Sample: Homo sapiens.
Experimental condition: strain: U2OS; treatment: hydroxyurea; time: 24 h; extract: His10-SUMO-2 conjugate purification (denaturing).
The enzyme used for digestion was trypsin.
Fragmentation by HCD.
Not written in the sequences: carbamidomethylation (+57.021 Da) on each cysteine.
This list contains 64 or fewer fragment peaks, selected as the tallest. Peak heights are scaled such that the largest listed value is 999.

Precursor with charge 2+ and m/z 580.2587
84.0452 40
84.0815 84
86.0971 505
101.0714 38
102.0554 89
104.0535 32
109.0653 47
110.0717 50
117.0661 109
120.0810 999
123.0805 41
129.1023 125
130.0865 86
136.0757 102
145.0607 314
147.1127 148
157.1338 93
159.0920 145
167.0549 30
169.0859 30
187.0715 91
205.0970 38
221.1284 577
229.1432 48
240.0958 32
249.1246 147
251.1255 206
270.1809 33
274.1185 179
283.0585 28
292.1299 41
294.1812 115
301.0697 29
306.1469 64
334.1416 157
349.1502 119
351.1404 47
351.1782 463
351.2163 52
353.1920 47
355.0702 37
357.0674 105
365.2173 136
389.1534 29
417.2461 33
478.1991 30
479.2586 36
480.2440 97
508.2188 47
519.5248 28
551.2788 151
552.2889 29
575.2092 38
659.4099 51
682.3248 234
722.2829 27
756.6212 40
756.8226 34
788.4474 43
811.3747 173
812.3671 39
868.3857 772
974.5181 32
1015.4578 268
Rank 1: (+43.01)-TFGEMADAFK 0.99
Mass error: +1.1 ppm; Protein match: Lysine-specific demethylase 5B (KDM5B, Q9UGL1); Position in protein: 381-390; Organism: Homo sapiens; Order taken from the database: none
Ion assignments: 84.0452 [Imm-E-H2O], 84.0815 [Imm-K-NH3], 102.0554 [Imm-E], 104.0535 [Imm-M], 117.0661 [a1+], 120.0810 [Imm-F], 129.1023 [y1-H2O+], 130.0865 [y1-NH3+], 145.0607 [b1+], 147.1127 [y1+], 187.0715 [int(GE)], 205.0970 [int(FG)], 274.1185 [b2-H2O+], 292.1299 [b2+], 294.1812 [y2+], 334.1416 [int(FGE)], 349.1502 [b3+], 365.2173 [y3+], 478.1991 [b4+], 480.2440 [y4+], 551.2788 [y5+], 682.3248 [y6+], 811.3747 [y7+], 868.3857 [y8+], 1015.4578 [y9+]